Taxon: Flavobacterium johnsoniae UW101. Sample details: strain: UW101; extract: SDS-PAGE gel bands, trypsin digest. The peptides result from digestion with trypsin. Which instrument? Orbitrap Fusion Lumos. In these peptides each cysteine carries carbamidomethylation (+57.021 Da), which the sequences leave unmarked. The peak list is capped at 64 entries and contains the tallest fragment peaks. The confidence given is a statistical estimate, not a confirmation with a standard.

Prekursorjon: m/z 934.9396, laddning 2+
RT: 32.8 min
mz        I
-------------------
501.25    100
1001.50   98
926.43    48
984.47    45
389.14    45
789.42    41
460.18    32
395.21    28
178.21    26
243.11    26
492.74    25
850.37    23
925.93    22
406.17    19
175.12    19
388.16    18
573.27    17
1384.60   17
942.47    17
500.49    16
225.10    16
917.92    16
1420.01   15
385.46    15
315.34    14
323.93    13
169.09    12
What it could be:
- QNYALYDPDLSERER 90%
Modifications: none | Elemental formula: C80H121N23O29 | Calculated mass: 1867.8701 Da | Precursor mass error: -2.9 ppm | Matched intensity: 76% | Source protein: DUF3754 domain-containing protein (Fjoh_1825, A5FIW5) | Precursor neutral mass: 1867.865 Da | Residues whose order the peaks leave open: Q1-N2, A4-D7, P8-D9, L10-E14
Peak identities: 175.12: y1, 225.10: b2-H2O, 243.11: b2, 388.16: b3-H2O, 389.14: b3-NH3, 406.17: b3, 460.18: b4-NH3, 492.74: y8-NH3++, 501.25: y8++, 573.27: b5-NH3, 789.42: y6, 850.37: b7-H2O, 925.93: prec-H2O++, 926.43: prec-NH3++, 984.47: y8-NH3, 1001.50: y8